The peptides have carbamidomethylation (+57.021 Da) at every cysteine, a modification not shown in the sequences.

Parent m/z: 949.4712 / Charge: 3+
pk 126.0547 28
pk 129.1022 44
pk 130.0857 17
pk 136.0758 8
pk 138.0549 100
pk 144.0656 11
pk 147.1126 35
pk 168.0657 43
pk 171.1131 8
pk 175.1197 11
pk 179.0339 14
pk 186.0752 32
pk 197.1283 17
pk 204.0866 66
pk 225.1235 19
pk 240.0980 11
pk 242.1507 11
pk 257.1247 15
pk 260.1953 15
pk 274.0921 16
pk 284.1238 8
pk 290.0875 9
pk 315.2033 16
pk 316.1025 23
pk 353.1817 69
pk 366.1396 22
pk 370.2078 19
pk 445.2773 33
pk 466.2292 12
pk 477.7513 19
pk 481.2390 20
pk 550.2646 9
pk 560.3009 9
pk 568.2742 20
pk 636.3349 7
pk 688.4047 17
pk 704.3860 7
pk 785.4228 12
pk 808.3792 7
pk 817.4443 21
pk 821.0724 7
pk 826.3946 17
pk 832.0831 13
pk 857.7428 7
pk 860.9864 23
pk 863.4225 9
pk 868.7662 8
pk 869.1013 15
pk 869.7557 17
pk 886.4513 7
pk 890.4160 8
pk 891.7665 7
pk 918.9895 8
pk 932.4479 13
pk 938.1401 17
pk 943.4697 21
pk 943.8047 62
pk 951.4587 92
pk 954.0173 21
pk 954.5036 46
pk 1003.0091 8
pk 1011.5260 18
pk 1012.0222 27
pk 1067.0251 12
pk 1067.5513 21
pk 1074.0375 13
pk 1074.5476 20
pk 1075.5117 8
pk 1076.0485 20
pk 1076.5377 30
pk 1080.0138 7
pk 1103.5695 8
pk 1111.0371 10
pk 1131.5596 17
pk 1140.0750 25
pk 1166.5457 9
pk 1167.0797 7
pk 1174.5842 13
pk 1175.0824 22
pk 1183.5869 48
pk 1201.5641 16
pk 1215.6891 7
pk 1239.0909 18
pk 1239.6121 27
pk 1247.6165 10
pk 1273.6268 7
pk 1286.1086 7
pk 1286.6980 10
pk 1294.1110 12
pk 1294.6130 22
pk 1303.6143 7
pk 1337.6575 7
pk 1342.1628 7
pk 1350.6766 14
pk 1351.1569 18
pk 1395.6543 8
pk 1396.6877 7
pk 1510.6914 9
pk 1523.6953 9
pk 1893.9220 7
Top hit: (-17.03)-QLQQSQEDADRLQQQLHEKDANLK 99%
Mods: cyclisation to pyroglutamate on the N-terminus
Precursor mass error: -1.3 ppm
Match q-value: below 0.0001
From protein: B30.2/SPRY domain-containing protein (si:ch211-14a17.10, A0A8P4GA14)
Residues the ladder does not order: Q1-L2, A9-D10, R11-L12, A21-N22
Fragment annotation: 129.1022 y1-H2O | 130.0857 y1-NH3 | 147.1126 y1 | 197.1283 a2 | 225.1235 b2 | 242.1507 int. LQ | 257.1247 int. QQ | 260.1953 y2 | 353.1817 b3 | 370.2078 int. LQQ | 445.2773 y4 | 477.7513 y8++ | 481.2390 b4 | 550.2646 b5-H2O | 560.3009 y5 | 568.2742 b5 | 688.4047 y6 | 817.4443 y7 | 826.3946 b14++ | 832.0831 y21+++ | 860.9864 y14++ | 890.4160 b15++ | 943.4697 parent-H2O+++ | 943.8047 parent-NH3+++ | 954.0173 y16++ | 954.5036 y8 | 1003.0091 y17-NH3++ | 1011.5260 y17++ | 1012.0222 y17++ M+1 | 1067.0251 y18-H2O++ | 1076.0485 y18++ | 1080.0138 b18++ | 1131.5596 y19-NH3++ | 1140.0750 y19++ | 1174.5842 y20-H2O++ | 1175.0824 y20-NH3++ | 1183.5869 y20++ | 1201.5641 b20++ | 1239.0909 y21-NH3++ | 1247.6165 y21++ | 1294.1110 b22++ | 1294.6130 b22++ M+1 | 1342.1628 b23-NH3++ | 1350.6766 b23++ | 1395.6543 b12 | 1523.6953 b13

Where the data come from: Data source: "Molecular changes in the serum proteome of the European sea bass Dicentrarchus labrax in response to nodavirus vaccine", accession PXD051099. The sample comes from Dicentrarchus labrax. Experimental condition: material: blood serum. Digest: trypsin. Recorded on Orbitrap Exploris 480.